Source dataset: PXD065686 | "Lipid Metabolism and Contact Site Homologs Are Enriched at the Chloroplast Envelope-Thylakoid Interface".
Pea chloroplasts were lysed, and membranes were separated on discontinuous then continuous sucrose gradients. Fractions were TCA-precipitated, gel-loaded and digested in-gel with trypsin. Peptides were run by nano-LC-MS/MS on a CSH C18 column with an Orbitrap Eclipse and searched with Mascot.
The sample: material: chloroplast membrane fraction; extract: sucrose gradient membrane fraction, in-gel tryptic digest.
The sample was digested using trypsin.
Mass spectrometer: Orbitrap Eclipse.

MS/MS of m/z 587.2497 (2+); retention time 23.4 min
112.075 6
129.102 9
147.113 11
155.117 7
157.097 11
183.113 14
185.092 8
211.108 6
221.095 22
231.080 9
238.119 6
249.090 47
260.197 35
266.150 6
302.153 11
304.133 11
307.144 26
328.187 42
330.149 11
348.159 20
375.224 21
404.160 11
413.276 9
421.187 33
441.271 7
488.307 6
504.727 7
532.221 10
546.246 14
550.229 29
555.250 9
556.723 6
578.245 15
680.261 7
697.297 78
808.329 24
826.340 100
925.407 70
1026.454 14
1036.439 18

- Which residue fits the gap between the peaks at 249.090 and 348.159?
  With a residue mass of 99.068, valine (V) matches the gap of 99.069.

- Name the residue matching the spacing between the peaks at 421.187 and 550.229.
  The residue matching the gap of 129.042 is glutamate (E), residue mass 129.043.

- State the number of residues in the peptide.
  It contains 9 residues.

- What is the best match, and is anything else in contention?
    M(ox)TVEFENC(cam)K, confident, 99%

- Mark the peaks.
  y_1-H2O: 129.10
y_1: 147.11
b_2-CH4SO: 185.09
a_2: 221.10
b_2-H2O: 231.08
b_2: 249.09
y_2: 307.14
b_3-H2O: 330.15
b_3: 348.16
y_3-NH3: 404.16
y_3: 421.19
y_8-H2O^2: 504.73
y_4-H2O: 532.22
y_4: 550.23
precursor-CH4SO^2: 555.25
precursor-H2O^2: 578.25
y_5: 697.30
y_6-H2O: 808.33
y_6: 826.34
y_7: 925.41
y_8: 1026.45

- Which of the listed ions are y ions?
  y1, y2, y3, y4, y5, y6, y7 and y8.

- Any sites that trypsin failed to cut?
  No site was missed.

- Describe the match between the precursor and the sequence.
  m/z (calc) = 587.2494; error = +0.6 ppm.

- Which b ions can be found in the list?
  b2 and b3.